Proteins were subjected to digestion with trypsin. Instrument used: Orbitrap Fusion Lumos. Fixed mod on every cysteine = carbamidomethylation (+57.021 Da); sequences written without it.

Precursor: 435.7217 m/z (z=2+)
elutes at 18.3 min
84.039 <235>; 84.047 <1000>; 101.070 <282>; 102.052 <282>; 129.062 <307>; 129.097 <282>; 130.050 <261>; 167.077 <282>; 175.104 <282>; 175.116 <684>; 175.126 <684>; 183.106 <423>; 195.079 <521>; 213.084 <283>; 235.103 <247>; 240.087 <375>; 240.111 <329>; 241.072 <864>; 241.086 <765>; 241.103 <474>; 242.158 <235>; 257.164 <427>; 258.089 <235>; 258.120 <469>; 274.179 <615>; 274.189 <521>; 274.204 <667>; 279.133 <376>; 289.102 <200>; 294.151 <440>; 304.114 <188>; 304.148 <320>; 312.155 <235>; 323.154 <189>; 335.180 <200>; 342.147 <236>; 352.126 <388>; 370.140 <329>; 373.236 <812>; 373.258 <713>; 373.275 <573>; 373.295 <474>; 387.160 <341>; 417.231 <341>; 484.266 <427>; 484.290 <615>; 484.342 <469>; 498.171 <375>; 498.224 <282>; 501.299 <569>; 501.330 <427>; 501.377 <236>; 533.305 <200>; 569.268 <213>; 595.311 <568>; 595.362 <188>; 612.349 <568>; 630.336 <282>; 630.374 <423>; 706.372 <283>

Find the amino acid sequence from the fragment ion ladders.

The precursor appears at m/z 435.7217 with charge 2+; its neutral mass is 869.429 Da.

The y ions, taken from the C-terminus, build up from water plus a proton (19.018):
y1 175.116: +156.098 = R
y2 274.189: +99.073 = V
y3 373.258: +99.069 = V
y4 501.330: +128.072 = Q
y5 630.374: +129.044 = E
Gap between the last y ion and the whole peptide (MH+): 240.06 = an unassigned stretch

b ions read from the N-terminal end; the starting point is a proton (1.007):
b? 241.086: +240.079 = an unassigned stretch
b? 370.140: +129.054 = E

So far the sequence reads [gap 240.079]EQVVR, with masses in place of the unread parts.

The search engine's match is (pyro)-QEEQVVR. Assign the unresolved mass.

- (pyro)-QE: calculated 240.075, observed 240.079
The whole peptide comes to 869.424 Da, against 869.429 measured.

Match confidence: 99%
Assigned peaks: 84.047 a1; 241.086 b2; 373.258 y3; 175.116 y1; 484.290 y4-NH3; 612.349 y5-H2O; 274.189 y2; 257.164 y2-NH3; 501.330 y4; 630.374 y5; 352.126 b3-H2O; 498.171 b4; 370.140 b3; 213.084 a2; 101.070 immonium Q